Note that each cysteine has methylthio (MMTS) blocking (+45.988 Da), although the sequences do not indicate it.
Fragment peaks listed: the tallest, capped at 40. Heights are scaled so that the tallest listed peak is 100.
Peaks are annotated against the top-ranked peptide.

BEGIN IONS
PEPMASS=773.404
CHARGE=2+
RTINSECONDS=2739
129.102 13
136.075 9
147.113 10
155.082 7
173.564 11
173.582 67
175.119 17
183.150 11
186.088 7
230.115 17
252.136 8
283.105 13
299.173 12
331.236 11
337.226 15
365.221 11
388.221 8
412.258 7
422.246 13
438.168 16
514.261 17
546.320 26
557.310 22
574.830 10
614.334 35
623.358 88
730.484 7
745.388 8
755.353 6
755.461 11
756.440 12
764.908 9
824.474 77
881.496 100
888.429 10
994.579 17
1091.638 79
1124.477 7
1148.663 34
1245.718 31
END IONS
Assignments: [(175.12, "y1"), (186.09, "b2"), (299.17, "b3"), (412.26, "b4"), (623.36, "b6")]
Top candidate: QGIINPFPACKGVR [fairly high]
Modified residues: only the fixed ones
Elemental formula: C68H112N20O17S2
Calculated monoisotopic mass: 1544.7956 Da
Intensity explained: 15%
Backbone bonds with an ion: 5 of 13
Organism: Mus musculus
Neutral mass: 1544.793 Da
Order not shown by the fragments: Q1-G2, N5-P6, F7-V13

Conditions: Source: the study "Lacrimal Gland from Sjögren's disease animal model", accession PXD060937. Source species: Mus musculus. The study compares the lacrimal gland proteome of a mouse model of Sjögren's disease and aqueous-deficient dry eye with wild-type control mice. Lacrimal glands from 38-week-old male NOD-derived NOR/LtJ mice and age- and sex-matched BALB/c controls were analysed by label-free quantitative proteomics. Experimental condition: material: lacrimal gland; strain: NOR/LtJ (NOD-derived); health: Sjögren's disease model (dry eye); time: 38 weeks of age; extract: urea lysate, S-Trap tryptic digest. Digestion: trypsin. The mass spectrometer used was Orbitrap Fusion ETD, with HCD as the fragmentation method.